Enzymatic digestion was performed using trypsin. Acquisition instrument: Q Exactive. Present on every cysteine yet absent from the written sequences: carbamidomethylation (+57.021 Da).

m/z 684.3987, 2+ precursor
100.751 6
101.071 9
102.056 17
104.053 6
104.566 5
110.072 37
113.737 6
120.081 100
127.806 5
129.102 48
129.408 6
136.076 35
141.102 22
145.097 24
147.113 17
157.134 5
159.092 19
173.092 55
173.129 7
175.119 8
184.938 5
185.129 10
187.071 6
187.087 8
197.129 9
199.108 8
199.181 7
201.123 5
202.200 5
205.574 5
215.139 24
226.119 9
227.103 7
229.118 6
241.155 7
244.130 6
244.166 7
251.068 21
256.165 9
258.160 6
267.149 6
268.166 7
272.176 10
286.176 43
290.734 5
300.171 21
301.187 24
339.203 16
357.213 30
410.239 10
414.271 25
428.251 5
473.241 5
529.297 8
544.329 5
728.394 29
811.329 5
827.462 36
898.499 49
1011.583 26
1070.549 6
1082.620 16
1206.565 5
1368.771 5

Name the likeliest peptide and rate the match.
TALALAVAQDLGPK
Estimated confidence: 99%
Other possibilities: none in contention

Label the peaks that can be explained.
Q immonium 101.071; y1-H2O 129.102; a2 145.097; y1 147.113; internal AL-CO 157.134; b2 173.092; internal AL 185.129; internal DL-CO 201.123; internal DL 229.118; y2 244.166; internal ALA 256.165; b3-H2O 268.166; b3 286.176; y3 301.187; b4-H2O 339.203; b4 357.213; y4 414.271; y5 529.297; y7 728.394; y8 827.462; y9 898.499; y10 1011.583; y11 1082.620

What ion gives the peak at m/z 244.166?
m/z 244.166 is identified as y2, representing the last 2 residues (PK), charge 1+.